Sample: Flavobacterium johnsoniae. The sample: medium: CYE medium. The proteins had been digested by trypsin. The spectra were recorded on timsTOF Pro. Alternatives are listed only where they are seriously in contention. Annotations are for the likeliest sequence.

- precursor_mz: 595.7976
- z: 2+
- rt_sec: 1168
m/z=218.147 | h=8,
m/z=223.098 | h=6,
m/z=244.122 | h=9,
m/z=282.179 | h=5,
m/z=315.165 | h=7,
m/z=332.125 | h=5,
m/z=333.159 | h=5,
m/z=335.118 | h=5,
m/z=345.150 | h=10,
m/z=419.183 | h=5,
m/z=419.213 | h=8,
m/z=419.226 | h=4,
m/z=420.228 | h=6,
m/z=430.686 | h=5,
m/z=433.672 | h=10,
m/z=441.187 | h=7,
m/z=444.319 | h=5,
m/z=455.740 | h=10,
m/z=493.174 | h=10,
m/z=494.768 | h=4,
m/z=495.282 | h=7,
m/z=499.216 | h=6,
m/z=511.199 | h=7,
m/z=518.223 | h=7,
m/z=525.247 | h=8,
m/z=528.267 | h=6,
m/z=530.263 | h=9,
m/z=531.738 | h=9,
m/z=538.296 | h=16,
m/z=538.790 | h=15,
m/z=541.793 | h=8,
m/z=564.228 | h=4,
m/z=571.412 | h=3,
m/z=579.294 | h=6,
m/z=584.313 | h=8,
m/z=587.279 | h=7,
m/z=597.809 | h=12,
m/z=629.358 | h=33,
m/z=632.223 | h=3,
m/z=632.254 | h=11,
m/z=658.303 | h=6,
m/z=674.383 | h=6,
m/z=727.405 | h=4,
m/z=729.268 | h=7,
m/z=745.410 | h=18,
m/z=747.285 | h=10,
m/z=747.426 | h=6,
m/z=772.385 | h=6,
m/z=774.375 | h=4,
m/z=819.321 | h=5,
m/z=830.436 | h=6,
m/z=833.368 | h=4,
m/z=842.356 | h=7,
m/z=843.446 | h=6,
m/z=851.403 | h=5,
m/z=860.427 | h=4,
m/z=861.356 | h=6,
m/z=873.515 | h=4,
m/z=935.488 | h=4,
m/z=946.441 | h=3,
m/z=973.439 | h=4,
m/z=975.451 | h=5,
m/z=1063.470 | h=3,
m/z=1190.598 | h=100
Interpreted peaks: y2 (218.147), y4 (444.319), y6 (674.383), y7 (745.410), y8 (873.515), y9++ (494.768), b6 (632.254), b7 (747.285), b8++ (430.686), b9 (973.439), y7-H2O (727.405), b5-H2O (499.216), b7-H2O (729.268), b8-H2O (842.356), prec-NH3++ (587.279), prec (1190.598)
Candidates: {"DSDKADDLIAK": "firm"}
Theoretical neutral mass: 1189.5826 Da
Matched intensity: 37%
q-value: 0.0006
Organism: Flavobacterium johnsoniae
Cleavage: one end was not made by the enzyme